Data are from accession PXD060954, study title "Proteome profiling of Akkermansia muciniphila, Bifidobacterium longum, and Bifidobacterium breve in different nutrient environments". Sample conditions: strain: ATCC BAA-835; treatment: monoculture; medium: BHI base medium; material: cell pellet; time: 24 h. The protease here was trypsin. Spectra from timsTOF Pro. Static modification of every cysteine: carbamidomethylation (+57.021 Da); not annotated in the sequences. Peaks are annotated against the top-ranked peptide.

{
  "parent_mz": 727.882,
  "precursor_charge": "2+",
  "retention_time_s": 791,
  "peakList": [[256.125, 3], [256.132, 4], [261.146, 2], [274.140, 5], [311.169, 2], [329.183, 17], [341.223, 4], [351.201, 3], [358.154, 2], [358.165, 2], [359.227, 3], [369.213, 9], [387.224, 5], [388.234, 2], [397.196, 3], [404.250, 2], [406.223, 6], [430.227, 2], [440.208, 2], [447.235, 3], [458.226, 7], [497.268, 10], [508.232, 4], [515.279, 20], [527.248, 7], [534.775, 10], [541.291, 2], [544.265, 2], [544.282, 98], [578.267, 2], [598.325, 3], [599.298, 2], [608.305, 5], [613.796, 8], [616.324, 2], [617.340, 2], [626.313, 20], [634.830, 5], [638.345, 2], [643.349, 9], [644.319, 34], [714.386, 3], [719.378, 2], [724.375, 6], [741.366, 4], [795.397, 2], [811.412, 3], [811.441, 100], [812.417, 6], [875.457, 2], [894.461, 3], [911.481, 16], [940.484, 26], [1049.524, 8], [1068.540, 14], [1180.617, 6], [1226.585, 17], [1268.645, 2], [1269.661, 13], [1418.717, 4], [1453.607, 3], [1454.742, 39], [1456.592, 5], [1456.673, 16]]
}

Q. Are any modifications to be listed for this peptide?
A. Nope.

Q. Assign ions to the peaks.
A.
mz,ion
256.132,b(3)-H2O
274.140,b(3)
311.169,internal SLQ-H2O
329.183,internal SLQ
359.227,a(4)
369.213,b(4)-H2O
387.224,b(4)
406.223,y(8)(2+)
447.235,y(4)
458.226,internal SLQE
497.268,b(5)-H2O
515.279,b(5)
527.248,y(5)-NH3
534.775,y(10)(2+)
544.282,y(5)
616.324,a(6)
626.313,b(6)-H2O
634.830,y(12)(2+)
643.349,y(6)
644.319,b(6)
714.386,y(7)
719.378,parent-NH3(2+)
741.366,b(7)
795.397,b(8)-NH3
811.441,y(8)
812.417,b(8)
894.461,b(9)-NH3
911.481,b(9)
940.484,y(9)
1068.540,y(10)
1268.645,y(12)

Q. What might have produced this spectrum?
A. SVSLQEPAVPQSGR (prob. 99%)

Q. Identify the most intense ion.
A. The ion at m/z 811.441 is y(8), corresponding to the last 8 residues (PAVPQSGR), charge 1+.

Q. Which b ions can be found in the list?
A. b3, b4, b5, b6, b7, b8 and b9.